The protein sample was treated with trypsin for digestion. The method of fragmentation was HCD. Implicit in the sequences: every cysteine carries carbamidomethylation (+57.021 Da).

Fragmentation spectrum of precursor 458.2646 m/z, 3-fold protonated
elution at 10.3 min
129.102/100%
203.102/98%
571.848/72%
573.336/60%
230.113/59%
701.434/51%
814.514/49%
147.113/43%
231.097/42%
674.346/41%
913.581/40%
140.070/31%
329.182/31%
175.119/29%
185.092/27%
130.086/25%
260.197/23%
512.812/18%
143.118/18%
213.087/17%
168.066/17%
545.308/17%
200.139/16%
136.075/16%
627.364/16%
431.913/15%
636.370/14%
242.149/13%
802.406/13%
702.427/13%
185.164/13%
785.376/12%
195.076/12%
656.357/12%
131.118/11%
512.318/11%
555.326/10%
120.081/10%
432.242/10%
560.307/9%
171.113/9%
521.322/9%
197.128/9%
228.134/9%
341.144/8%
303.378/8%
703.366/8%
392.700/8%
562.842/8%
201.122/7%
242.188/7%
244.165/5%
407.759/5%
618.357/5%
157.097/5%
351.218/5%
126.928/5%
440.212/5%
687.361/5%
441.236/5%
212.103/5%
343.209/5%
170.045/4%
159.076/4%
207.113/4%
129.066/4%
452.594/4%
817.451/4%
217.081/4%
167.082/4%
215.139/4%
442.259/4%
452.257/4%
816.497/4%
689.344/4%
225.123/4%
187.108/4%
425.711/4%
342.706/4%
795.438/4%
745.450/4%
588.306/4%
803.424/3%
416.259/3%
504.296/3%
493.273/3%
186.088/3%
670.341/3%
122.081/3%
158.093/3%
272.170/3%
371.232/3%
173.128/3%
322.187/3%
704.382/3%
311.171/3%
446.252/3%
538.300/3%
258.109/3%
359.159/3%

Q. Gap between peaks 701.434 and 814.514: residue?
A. The gap is 113.080, which matches leucine or isoleucine (L/I), residue mass 113.084.

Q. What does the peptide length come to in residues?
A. Residue count: 12.

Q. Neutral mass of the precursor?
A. The expression (m/z − 1.00728) × 3 evaluates to 1371.772 Da.

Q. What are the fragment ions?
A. 147.113: y1 +K, 260.197: y2 +L, 573.336: y5 +GQQ, 701.434: y6 +K, 351.218: y6++, 814.514: y7 +I, 407.759: y7++, 913.581: y8 +V, 521.322: y9++ +Q, 571.848: y10++ +T, 636.370: y11++ +E, 231.097: b2 +TE, 493.273: b9++, 129.102: y1-H2O, 130.086: y1-NH3, 242.188: y2-H2O, 371.232: y3-NH3, 342.706: y6-NH3++, 512.812: y9-NH3++, 562.842: y10-H2O++, 627.364: y11-H2O++, 213.087: b2-H2O, 203.102: a2, 452.257: prec-H2O+++, 452.594: prec-NH3+++, 158.093: internal GQ-CO, 186.088: internal GQ, 200.139: internal QV-CO, 212.103: internal TQ-H2O, 228.134: internal QV, 230.113: internal TQ, 242.149: internal QL, 311.171: internal TQV-H2O, 329.182: internal TQV, 341.144: internal ETQ-H2O, 359.159: internal ETQ

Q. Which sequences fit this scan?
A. TETQVIKGQQLK
Confidence: 0.99
Other candidates: -

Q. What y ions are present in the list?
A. y1, y2, y5, y6, y7, y8, y9, y10 and y11.

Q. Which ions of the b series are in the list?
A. b2 and b9.

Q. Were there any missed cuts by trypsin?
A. 1, after K7.

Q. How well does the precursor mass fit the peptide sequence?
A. -0.2 ppm, based on a calculated m/z of 458.2647.